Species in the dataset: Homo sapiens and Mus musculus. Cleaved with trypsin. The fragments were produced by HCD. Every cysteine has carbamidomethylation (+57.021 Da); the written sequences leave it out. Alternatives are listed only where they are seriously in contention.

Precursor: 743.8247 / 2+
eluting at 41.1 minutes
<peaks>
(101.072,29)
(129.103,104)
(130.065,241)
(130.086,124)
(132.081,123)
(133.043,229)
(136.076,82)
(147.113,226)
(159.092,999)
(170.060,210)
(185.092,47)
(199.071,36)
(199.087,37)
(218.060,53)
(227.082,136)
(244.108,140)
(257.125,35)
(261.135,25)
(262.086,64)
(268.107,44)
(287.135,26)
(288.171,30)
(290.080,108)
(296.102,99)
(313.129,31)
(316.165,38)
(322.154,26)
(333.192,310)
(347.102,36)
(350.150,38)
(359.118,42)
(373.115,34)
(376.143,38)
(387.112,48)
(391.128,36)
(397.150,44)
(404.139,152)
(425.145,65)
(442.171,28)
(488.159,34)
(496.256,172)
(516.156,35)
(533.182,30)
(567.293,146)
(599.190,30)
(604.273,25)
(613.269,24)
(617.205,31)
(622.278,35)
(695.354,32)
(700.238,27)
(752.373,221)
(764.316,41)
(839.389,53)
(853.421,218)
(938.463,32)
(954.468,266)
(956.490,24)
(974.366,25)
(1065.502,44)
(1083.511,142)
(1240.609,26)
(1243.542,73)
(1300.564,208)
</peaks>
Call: WGCETTGQAYWK (firm)
Chemical formula: C67H91N17O20S
Monoisotopic mass: 1485.6347 Da
Precursor error: +0.1 ppm
Backbone bonds with an ion: 11 of 11
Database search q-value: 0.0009
Assignments:
<peaks>
(101.072,29) "Imm-Q"
(129.103,104) "y1-H2O"
(130.065,241) "?"
(130.086,124) "y1-NH3"
(132.081,123) "?"
(133.043,229) "Imm-C(cam)"
(136.076,82) "Imm-Y"
(147.113,226) "y1"
(159.092,999) "Imm-W"
(170.060,210) "?"
(185.092,47) "?"
(199.071,36) "?"
(199.087,37) "?"
(218.060,53) "internal GC"
(227.082,136) "?"
(244.108,140) "b2"
(257.125,35) "internal GQA"
(261.135,25) "?"
(262.086,64) "internal CE-CO"
(268.107,44) "?"
(287.135,26) "internal TGQ"
(288.171,30) "?"
(290.080,108) "internal CE"
(296.102,99) "?"
(313.129,31) "?"
(316.165,38) "y2-NH3"
(322.154,26) "internal YW-CO"
(333.192,310) "y2"
(347.102,36) "internal GCE"
(350.150,38) "internal YW"
(359.118,42) "?"
(373.115,34) "internal CET-H2O"
(376.143,38) "a3"
(387.112,48) "?"
(391.128,36) "internal CET"
(397.150,44) "?"
(404.139,152) "b3"
(425.145,65) "?"
(442.171,28) "?"
(488.159,34) "?"
(496.256,172) "y3"
(516.156,35) "?"
(533.182,30) "b4"
(567.293,146) "y4"
(599.190,30) "?"
(604.273,25) "?"
(613.269,24) "y10-H2O^2"
(617.205,31) "?"
(622.278,35) "y10^2"
(695.354,32) "y5"
(700.238,27) "?"
(752.373,221) "y6"
(764.316,41) "?"
(839.389,53) "?"
(853.421,218) "y7"
(938.463,32) "?"
(954.468,266) "y8"
(956.490,24) "?"
(974.366,25) "b9-NH3"
(1065.502,44) "y9-H2O"
(1083.511,142) "y9"
(1240.609,26) "?"
(1243.542,73) "y10"
(1300.564,208) "y11"
</peaks>